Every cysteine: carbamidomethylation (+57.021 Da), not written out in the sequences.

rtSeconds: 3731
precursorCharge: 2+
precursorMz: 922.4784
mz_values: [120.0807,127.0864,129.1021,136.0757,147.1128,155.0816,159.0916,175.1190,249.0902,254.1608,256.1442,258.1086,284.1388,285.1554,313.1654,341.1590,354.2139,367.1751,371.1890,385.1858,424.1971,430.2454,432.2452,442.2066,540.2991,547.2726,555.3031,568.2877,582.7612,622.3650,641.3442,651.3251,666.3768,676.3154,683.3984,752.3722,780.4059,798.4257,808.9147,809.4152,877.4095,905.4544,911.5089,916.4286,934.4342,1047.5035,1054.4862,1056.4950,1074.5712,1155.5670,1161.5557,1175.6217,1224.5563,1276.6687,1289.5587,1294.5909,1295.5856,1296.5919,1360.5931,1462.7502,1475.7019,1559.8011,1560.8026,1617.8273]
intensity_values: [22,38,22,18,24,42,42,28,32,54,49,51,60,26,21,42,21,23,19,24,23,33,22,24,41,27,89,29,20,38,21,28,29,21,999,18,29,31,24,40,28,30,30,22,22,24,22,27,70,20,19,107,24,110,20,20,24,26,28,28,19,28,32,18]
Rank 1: GGIGPWTTYIDPRPWK (0.99)
Mods: none
Calculated monoisotopic mass: 1842.9417 Da
Bond coverage: 11 of 15
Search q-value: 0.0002
Precursor neutral mass: 1842.942 Da
Residues whose order the peaks leave open: G1-I3, P12-R13, P14-W15
Labelled peaks:
ion	m/z
y1	147.11
y3	430.25
y5	683.40
y6	798.43
y7	911.51
y8	1074.57
y9	1175.62
y10	1276.67
y11	1462.75
y12	1559.80
y12++	780.41
y13++	808.91
b4	285.16
b6	568.29
b11	1161.56
y1-H2O	129.10
y5-NH3	666.38
b7-H2O	651.33
b8-H2O	752.37
int GP-CO	127.09
int GP	155.08
int PR	254.16
int PW-CO	256.14
int PW	284.14
int GPW	341.16
int PWT-H2O	367.18
int PWT	385.19
int GPWT	442.21
Imm-Y	136.08
Imm-W	159.09
y13++ iso1	809.42
y12 iso1	1560.80

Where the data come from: Experimental condition: organism: Metallosphaera javensis and Candidatus Micrarchaeota ARM-1; material: whole cells; treatment: co-culture with symbiont ARM-1. Digest: trypsin. Instrument: Orbitrap Exploris 480, HCD.